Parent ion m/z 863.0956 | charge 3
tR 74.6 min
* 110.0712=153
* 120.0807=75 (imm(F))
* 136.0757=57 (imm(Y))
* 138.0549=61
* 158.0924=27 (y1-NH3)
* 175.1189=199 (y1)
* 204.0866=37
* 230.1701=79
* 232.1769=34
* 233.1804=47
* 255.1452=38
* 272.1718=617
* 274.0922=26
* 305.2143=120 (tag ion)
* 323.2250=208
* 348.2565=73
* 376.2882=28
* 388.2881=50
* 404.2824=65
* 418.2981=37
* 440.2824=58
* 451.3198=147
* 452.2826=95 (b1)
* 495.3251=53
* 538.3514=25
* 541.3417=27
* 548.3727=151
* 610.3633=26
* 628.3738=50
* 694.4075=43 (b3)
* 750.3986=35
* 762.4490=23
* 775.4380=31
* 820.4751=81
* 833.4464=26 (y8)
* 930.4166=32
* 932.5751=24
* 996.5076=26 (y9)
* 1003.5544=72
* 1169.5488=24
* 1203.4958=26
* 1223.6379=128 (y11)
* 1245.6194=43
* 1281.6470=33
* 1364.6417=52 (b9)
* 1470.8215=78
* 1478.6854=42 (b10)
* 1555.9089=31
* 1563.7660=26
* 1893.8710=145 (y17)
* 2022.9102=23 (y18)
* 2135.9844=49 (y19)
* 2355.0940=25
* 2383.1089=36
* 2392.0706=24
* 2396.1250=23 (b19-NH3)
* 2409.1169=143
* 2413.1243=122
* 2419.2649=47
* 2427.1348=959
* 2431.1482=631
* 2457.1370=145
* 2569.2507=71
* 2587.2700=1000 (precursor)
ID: [TMTpro]-FIEAGQYNDNLYGTSVQSVR, carrying a sodium ion in place of a proton (+21.982 Da) at an undetermined site (prob. 40%)
Observed mass: 2586.265 Da

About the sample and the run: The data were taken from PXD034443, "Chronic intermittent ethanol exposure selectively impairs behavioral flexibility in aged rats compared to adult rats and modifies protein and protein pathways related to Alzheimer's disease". Taxon: Rattus norvegicus. Recorded for this sample: material: hippocampus; time: aged (70 weeks old at start); tmt mix: ethanol gavage and water gavage rats; fraction: 2. Proteins were subjected to digestion with trypsin. The mass spectrometer was Q Exactive HF.